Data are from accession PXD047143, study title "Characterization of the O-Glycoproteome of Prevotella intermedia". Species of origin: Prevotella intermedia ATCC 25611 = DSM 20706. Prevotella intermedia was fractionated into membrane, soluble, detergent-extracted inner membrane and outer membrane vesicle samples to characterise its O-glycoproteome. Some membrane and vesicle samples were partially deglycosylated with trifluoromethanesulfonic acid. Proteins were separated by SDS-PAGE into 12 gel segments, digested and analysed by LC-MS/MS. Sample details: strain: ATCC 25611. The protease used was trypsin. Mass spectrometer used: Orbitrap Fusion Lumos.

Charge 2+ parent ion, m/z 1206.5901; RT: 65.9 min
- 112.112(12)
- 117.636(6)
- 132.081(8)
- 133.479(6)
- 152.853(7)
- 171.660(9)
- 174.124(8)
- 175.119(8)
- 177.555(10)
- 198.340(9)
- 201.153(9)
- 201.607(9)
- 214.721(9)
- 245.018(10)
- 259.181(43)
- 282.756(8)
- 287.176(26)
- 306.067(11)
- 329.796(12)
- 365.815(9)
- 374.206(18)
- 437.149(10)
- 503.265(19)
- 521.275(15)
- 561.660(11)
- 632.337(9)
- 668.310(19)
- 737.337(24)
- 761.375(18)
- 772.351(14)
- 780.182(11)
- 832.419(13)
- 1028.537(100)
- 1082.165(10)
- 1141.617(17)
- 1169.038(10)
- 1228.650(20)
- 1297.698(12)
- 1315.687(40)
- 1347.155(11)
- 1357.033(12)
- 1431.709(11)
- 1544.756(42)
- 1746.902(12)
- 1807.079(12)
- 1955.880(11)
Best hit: (+26)-FISFM(ox)SINDSSLPVAEQELSR [90%]
PTMs: an acetaldehyde adduct on the N-terminus and oxidation on M5
Calculated mass: 2411.1679 Da
Share of listed intensity explained: 59%
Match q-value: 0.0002
Measured neutral mass: 2411.166 Da
Order taken from the database: F1-I2, S6-I7, N8-D9, P13-V14, Q17-S20
Assignments: 175.119: y1 | 259.181: a2 | 287.176: b2 | 374.206: b3 | 503.265: b4-H2O | 521.275: b4 | 632.337: y5 | 668.310: b5 | 737.337: b6-H2O | 761.375: y6 | 832.419: y7 | 1028.537: y9 | 1141.617: y10 | 1228.650: y11 | 1315.687: y12 | 1544.756: y14